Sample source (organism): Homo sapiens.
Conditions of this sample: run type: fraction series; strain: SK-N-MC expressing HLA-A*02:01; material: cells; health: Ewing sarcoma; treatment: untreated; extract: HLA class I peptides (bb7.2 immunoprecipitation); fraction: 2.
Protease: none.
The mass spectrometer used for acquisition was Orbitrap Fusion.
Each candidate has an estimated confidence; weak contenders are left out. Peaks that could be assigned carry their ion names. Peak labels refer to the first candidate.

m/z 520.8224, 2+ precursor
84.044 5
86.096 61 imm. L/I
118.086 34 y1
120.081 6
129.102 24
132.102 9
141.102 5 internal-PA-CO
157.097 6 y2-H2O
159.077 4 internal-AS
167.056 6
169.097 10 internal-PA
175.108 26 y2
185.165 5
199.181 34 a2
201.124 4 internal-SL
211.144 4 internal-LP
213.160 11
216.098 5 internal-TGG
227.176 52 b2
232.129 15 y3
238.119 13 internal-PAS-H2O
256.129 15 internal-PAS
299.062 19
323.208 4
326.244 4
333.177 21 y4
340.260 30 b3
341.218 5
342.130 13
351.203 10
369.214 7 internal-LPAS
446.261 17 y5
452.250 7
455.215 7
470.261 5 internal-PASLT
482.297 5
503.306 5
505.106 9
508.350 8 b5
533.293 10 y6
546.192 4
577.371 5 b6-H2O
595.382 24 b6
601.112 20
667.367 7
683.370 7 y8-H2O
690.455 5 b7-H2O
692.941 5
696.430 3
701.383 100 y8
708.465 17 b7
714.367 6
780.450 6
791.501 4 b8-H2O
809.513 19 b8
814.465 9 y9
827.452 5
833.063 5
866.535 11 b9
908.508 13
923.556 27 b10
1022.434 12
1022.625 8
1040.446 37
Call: LLLPASLTGGV 99%
Modifications: none
Theoretical neutral mass: 1039.6277 Da
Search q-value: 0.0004
Taxon: Homo sapiens